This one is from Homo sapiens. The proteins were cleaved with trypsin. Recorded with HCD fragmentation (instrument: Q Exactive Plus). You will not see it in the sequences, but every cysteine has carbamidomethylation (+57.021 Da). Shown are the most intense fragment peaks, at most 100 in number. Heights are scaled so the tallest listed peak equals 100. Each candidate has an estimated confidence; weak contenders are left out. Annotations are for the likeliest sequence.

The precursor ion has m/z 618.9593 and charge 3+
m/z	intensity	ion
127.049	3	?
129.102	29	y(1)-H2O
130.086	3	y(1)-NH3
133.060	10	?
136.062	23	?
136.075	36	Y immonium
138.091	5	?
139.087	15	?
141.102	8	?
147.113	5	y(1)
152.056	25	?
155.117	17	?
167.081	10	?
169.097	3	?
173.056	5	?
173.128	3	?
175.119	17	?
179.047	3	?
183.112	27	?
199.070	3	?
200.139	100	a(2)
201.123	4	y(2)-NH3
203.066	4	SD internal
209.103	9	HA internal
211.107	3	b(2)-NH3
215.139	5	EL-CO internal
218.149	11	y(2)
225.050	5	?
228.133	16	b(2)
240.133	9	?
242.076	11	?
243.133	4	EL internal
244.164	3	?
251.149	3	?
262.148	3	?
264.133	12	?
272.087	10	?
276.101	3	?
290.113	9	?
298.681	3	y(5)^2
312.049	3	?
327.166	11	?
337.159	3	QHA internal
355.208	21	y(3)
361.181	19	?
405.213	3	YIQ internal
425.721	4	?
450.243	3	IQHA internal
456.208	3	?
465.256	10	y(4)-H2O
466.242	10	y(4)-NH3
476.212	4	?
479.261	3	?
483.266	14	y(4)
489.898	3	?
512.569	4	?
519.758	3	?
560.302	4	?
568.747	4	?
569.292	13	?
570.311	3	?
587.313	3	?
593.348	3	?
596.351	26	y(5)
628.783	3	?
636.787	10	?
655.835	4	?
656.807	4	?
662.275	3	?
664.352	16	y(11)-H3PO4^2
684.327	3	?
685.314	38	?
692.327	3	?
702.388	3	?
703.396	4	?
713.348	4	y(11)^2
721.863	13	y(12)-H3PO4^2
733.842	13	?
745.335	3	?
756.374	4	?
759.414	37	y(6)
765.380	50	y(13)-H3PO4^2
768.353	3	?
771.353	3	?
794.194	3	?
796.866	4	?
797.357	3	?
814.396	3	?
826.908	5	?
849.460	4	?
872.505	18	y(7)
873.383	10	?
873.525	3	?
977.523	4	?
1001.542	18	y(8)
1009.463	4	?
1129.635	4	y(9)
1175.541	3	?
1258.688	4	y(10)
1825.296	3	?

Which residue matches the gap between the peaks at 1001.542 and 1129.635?
The spacing comes out at 128.093. That corresponds to lysine (K), residue mass 128.095.

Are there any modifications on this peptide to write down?
Yes, the peptide has phosphorylation on S5.

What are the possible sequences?
NLSDS(ph)EKELYIQHAK
Est. probability: 0.99
Alternatives: nothing close